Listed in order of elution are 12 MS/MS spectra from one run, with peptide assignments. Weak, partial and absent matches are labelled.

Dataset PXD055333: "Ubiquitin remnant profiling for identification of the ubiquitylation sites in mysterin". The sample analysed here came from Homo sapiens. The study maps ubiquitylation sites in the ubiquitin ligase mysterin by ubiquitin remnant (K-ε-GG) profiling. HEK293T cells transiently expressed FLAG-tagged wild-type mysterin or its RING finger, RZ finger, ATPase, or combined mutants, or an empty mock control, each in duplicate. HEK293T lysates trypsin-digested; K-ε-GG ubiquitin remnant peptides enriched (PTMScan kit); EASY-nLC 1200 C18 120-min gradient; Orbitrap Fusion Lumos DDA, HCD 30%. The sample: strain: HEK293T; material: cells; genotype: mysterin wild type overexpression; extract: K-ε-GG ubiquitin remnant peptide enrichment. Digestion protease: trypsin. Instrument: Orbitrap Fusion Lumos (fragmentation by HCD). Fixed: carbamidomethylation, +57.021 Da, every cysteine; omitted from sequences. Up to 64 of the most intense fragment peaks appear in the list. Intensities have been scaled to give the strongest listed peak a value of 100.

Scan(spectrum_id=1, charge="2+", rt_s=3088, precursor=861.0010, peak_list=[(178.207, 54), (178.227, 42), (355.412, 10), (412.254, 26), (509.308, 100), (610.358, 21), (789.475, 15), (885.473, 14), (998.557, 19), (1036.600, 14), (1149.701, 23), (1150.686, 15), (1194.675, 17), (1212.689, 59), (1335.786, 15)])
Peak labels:
- 412.25: y4
- 509.31: y5 +P
- 610.36: y6 +T
- 1036.60: y10
- 1149.70: y11 +L
- 885.47: b8
- 998.56: b9 +I
- 1212.69: b11 +IT
- 1194.68: b11-H2O
Leading candidate: GSK(+114.04)GKLEAIITPPPAK (45%); alternatively GSKGK(+114.04)LEAIITPPPAK (45%)
From protein: Core histone macro-H2A.1 (MACROH2A1, O75367)
Species: Homo sapiens

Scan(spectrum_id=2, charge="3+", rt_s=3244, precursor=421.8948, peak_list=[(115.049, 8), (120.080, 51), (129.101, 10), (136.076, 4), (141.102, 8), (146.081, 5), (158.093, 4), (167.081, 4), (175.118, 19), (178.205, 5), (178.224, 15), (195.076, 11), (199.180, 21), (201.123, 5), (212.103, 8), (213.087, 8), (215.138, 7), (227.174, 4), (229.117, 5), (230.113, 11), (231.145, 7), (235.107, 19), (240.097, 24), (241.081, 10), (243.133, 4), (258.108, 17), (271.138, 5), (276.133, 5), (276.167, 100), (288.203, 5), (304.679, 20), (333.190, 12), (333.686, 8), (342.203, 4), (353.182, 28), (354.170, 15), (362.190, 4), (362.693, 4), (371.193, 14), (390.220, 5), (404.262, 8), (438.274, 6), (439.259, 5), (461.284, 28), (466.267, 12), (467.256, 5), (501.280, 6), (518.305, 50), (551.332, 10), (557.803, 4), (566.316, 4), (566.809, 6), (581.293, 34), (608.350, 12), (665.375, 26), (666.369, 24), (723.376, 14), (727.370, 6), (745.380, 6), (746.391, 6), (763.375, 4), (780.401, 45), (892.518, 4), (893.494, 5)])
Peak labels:
- 175.12: y1 +R
- 276.17: y2 +T
- 518.31: y3 +K(+114.04)
- 665.38: y4 +F
- 333.19: y4 2+
- 780.40: y5 +D
- 893.49: y6 +I
- 258.11: b2 +QE
- 371.19: b3 +L
- 158.09: y1-NH3
- 501.28: y3-NH3
- 763.38: y5-NH3
- 240.10: b2-H2O
- 241.08: b2-NH3
- 353.18: b3-H2O
- 354.17: b3-NH3
- 466.27: b4-H2O
- 467.26: b4-NH3
- 581.29: b5-H2O
- 230.11: a2
- 199.18: internal LI-CO
- 201.12: internal ID-CO
- 215.14: internal EL-CO
- 227.17: internal LI
- 229.12: internal ID
- 243.13: internal EL
- 342.20: internal LID
- 120.08: immonium F
Leading candidate: QELIDFK(+114.04)TR (99%)
Elemental formula: C55H90N16O18
Matched intensity: 64%
From protein: Sorting nexin-6 (SNX6, Q9UNH7)
Species: Homo sapiens
Stretches of unproven order: Q1-E2

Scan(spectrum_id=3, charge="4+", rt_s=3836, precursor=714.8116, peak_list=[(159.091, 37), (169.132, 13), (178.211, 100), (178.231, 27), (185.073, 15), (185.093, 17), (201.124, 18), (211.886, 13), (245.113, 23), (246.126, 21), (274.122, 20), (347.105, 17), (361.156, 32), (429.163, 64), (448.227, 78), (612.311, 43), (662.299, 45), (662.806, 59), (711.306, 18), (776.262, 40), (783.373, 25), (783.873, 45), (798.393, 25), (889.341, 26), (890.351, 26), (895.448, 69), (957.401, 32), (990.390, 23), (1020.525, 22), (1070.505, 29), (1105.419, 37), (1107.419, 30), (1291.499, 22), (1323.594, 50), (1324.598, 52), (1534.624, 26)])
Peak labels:
- 612.31: y5
- 798.39: y6 +W
- 895.45: y7 +P
- 448.23: y7 2+
- 1323.59: y11
- 662.30: y11 2+
- 783.37: y12 2+ +K(+114.04)
- 776.26: b7
- 889.34: b8 +L
- 990.39: b9 +T
- 1105.42: b10 +D
- 1291.50: b11 +W
- 201.12: y2-NH3
- 185.09: internal PS
- 429.16: internal PSED
- 159.09: immonium W
- 662.81: y11 2+ 13C
- 783.87: y12 2+ 13C
- 890.35: b8 13C
- 1324.60: y11 13C
Leading candidate: CFHCGGGLTDWK(+114.04)PSEDPWEQHAK (90%)
Elemental formula: C124H174N36O39S2
Matched intensity: 65%
From protein: E3 ubiquitin-protein ligase XIAP (XIAP, P98170)
Species: Homo sapiens
Stretches of unproven order: C1-G7, P13-D16, E19-K23

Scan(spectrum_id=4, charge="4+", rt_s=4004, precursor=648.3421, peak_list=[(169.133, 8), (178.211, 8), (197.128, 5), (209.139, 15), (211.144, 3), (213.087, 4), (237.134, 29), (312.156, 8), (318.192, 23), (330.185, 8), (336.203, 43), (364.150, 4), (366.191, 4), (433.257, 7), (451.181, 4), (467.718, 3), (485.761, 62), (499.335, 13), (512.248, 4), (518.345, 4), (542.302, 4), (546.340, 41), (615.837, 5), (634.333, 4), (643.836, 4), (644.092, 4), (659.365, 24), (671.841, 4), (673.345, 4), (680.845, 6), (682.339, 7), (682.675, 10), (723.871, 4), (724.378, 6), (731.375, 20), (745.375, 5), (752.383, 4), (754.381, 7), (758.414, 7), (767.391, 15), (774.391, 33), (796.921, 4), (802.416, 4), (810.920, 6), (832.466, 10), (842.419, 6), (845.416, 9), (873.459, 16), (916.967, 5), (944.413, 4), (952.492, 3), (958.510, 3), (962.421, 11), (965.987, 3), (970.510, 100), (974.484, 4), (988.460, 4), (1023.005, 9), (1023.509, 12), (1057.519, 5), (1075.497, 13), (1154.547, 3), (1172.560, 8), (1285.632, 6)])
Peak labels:
- 745.38: y6
- 842.42: y7 +P
- 767.39: y13 2+
- 643.84: precursor-H2O 4+
- 644.09: precursor-NH3 4+
Leading candidate: K(+114.04)HVVPLPDGKSTDFLPVDCPVR (40%); alternatively KHVVPLPDGK(+114.04)STDFLPVDCPVR (15%)

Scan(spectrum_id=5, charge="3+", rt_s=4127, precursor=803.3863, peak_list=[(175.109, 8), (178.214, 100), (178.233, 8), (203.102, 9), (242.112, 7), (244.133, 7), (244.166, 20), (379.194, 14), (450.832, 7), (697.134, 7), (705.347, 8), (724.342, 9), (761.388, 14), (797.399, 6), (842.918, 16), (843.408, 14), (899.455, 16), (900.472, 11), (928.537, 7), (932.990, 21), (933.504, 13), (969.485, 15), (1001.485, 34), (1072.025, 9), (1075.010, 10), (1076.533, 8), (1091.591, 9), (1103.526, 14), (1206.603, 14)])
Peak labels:
- 244.17: y2 +PK
- 244.13: y4 2+ +NE
- 928.54: y7 +AK(+114.04)K
- 1091.59: y8 +Y
- 1206.60: y9 +D
- 761.39: y12 2+ +DSL
- 842.92: y13 2+ +Y
- 899.46: y14 2+ +I
- 1001.49: y16 2+ +GM(+15.99)
- 1075.01: y17 2+ +F
- 1103.53: y18 2+ +G
- 203.10: b2 +TT
- 724.34: b7
- 969.49: y16-CH4SO 2+
- 242.11: b3-H2O
- 175.11: a2
Leading candidate: TTGFGM(+15.99)IYDSLDYAK(+114.04)KNEPK (50%); alternatively TTGFGM(+15.99)IYDSLDYAKK(+114.04)NEPK (45%)
From protein: Small ribosomal subunit protein eS24 (RPS24, P62847)
Species: Homo sapiens

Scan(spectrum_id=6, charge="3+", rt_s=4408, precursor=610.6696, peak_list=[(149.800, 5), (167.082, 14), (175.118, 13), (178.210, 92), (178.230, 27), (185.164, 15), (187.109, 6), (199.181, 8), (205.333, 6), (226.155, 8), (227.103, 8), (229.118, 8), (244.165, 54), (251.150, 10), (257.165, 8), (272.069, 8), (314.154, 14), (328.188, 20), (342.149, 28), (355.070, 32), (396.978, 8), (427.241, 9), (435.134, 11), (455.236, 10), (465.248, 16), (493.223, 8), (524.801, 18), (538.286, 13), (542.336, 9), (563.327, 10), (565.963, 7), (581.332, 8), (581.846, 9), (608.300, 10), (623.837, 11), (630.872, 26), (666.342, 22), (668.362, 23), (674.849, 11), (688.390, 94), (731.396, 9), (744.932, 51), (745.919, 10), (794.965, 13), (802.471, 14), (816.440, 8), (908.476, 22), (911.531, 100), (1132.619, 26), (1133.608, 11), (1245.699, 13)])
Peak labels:
- 244.17: y2 +PK
- 911.53: y8
- 524.80: y9 2+ +H
- 630.87: y11 2+ +VL
- 688.39: y12 2+ +D
- 744.93: y13 2+ +I
- 342.15: b3 +(-17.03)-QMV
- 455.24: b4 +I
- 226.16: y2-H2O
- 314.15: a3
- 427.24: a4
- 229.12: internal ID
- 251.15: internal LH
- 328.19: internal VID
- 465.25: internal DVLH
Leading candidate: (-17.03)-QMVIDVLHPGK(+114.04)ATVPK (85%); alternatively (-17.03)-QMVIDVLHPGKATVPK(+114.04) (5%)
Elemental formula: C82H136N22O23S
Matched intensity: 47%
From protein: Small ribosomal subunit protein eS24 (RPS24, P62847)
Species: Homo sapiens
Stretches of unproven order: Q1-V3, V6-L7, P9-V14, P15-K16

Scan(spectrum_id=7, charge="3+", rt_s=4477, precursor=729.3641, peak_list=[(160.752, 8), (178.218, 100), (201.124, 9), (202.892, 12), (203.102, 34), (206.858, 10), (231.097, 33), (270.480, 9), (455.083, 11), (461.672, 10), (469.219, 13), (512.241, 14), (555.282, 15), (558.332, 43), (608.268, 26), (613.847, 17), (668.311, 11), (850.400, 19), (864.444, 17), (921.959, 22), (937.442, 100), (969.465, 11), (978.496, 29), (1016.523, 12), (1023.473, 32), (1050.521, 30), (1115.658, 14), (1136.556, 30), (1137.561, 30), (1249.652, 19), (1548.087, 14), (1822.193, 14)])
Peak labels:
- 608.27: y5
- 850.40: y6 +K(+114.04)
- 937.44: y7 +S
- 469.22: y7 2+
- 1050.52: y8 +L
- 864.44: y14 2+
- 921.96: y15 2+ +D
- 978.50: y16 2+ +L
- 231.10: b2 +TE
- 1023.47: b9
- 512.24: b9 2+
- 1136.56: b10 +L
- 1249.65: b11 +L
- 203.10: a2
- 201.12: internal LS
- 1137.56: b10 13C
Leading candidate: TELDAHLENLLSK(+114.04)AECTK (90%)
Elemental formula: C91H152N26O34S
Matched intensity: 59%
From protein: Endophilin-B1 (SH3GLB1, Q9Y371)
Species: Homo sapiens
Stretches of unproven order: T1-E2, A5-N9, A14-K18

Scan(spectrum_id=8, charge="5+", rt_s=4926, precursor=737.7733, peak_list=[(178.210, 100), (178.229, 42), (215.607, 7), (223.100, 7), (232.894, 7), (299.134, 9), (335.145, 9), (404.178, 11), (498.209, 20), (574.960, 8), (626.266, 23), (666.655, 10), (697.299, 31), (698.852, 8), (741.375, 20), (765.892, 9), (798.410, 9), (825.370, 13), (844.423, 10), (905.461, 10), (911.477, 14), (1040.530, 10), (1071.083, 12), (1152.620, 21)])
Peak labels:
- 335.15: y2 +CR
- 498.21: y3 +Y
- 626.27: y4 +Q
- 697.30: y5 +A
- 825.37: y6 +Q
- 844.42: b8
- 1071.08: b18 2+
- 1152.62: b19 2+ +Y
- 299.13: internal PSGG
Leading candidate: KTSEVDLAK(+114.04)PLVKFIQQTYPSGGEEQAQYCR (30%); alternatively KTSEVDLAKPLVK(+114.04)FIQQTYPSGGEEQAQYCR (25%); alternatively K(+114.04)TSEVDLAKPLVKFIQQTYPSGGEEQAQYCR (5%)

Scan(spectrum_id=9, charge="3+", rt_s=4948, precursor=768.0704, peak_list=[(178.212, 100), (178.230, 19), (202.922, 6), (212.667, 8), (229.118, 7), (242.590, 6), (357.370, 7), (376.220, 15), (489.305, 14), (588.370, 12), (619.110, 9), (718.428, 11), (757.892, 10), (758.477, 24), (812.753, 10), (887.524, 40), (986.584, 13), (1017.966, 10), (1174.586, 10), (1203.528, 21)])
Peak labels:
- 376.22: y3 +TQK
- 489.31: y4 +L
- 588.37: y5 +V
- 758.48: y7 +GL
- 887.52: y8 +E
- 986.58: y9 +V
- 1203.53: b10
Leading candidate: K(+114.04)LGGTIDDCELVEGLVLTQK (90%)
Elemental formula: C98H168N26O35S
Matched intensity: 40%
From protein: T-complex protein 1 subunit delta (CCT4, P50991)
Species: Homo sapiens
Stretches of unproven order: K1-E10, G14-L15, T18-K20

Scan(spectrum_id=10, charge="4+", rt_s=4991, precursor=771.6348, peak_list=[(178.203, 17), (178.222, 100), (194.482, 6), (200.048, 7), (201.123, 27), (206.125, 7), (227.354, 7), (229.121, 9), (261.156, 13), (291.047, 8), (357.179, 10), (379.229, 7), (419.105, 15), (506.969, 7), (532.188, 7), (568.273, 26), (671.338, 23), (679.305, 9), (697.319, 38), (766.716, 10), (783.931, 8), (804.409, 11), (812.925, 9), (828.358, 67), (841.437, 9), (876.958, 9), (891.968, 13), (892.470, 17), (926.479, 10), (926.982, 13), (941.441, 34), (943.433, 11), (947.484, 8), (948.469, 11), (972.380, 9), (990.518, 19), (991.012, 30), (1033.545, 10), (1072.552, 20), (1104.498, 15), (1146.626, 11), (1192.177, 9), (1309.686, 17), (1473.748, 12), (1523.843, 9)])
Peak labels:
- 261.16: y2 +NK
- 568.27: y5 +GSY
- 697.32: y6 +E
- 828.36: y7 +M
- 941.44: y8 +L
- 1104.50: y9 +Y
- 229.12: b2 +DI
- 357.18: b3 +Q
- 671.34: b6 +TNV
- 947.48: b8 +YI
- 926.48: b15 2+
- 990.52: b16 2+ +Q
- 679.31: y6-H2O
- 201.12: a2
- 926.98: b15 2+ 13C
- 991.01: b16 2+ 13C
Leading candidate: DIQTNVYIK(+114.04)HPVSLEQYLMEGSYNK (90%)
Elemental formula: C137H211N35O44S
Matched intensity: 47%
From protein: 26S proteasome non-ATPase regulatory subunit 8 (PSMD8, P48556)
Species: Homo sapiens
Stretches of unproven order: D1-I2, T4-V6, Y7-I8, K9-E15, G21-Y23, N24-K25

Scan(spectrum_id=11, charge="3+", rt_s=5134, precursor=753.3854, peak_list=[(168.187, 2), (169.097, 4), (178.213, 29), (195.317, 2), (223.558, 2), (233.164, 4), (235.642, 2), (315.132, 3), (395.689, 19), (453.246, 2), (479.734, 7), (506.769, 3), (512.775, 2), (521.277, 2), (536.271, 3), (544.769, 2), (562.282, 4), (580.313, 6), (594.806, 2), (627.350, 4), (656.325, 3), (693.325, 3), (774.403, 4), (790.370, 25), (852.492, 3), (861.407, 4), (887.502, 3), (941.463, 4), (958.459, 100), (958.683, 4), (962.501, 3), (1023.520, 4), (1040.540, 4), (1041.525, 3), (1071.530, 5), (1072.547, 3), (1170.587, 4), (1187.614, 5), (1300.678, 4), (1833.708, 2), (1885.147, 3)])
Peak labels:
- 562.28: y5
- 693.33: y6 +M
- 790.37: y7 +P
- 395.69: y7 2+
- 861.41: y8 +A
- 958.46: y9 +P
- 479.73: y9 2+
- 1071.53: y10 +I
- 536.27: y10 2+
- 315.13: b3 +QDA
- 656.33: b5 +VK(+114.04)
- 941.46: b8 +DLG
- 1040.54: b9 +V
- 1187.61: b10 +F
- 1300.68: b11 +I
- 1023.52: b9-NH3
- 1170.59: b10-NH3
- 774.40: b14-H2O 2+
- 169.10: internal PA
Leading candidate: QDAVK(+114.04)DLGVFIPAPMAQGMR (99%)
Elemental formula: C98H160N28O29S2
Matched intensity: 71%
From protein: Eukaryotic translation initiation factor 4 gamma 2 (EIF4G2, P78344)
Species: Homo sapiens
Stretches of unproven order: Q1-A3, V4-K5, D6-G8, A16-R20

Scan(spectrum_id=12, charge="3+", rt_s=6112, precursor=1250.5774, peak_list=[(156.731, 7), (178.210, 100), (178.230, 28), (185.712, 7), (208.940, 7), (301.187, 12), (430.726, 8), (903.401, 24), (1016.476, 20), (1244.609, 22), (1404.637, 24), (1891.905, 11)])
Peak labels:
- 301.19: y3 +GPK
- 903.40: y8
- 1016.48: y9 +I
- 1404.64: y12 +CDI
- 1244.61: b11
Leading candidate: IEK(+114.04)ATDGSLQSEDWALNMEICDIINETEEGPK (60%)